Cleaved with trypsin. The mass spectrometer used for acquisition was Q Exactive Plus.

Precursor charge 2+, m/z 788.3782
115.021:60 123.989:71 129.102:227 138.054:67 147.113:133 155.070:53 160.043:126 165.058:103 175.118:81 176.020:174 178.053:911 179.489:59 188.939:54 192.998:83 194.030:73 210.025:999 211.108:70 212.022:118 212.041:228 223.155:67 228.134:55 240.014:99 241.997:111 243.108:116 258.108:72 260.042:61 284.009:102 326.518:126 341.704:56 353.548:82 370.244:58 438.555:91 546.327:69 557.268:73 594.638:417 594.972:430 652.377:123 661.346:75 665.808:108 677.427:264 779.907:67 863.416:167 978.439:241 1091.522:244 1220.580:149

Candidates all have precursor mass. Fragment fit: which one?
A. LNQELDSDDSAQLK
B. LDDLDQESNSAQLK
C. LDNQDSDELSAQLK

A fits best.

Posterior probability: 0.99
Ion assignments:
147.113 y1
546.327 y5
661.346 y6
863.416 y8
978.439 y9
1091.522 y10
1220.580 y11
228.134 b2
129.102 y1-H2O
370.244 y3-H2O
665.808 y12-H2O++
211.108 b2-NH3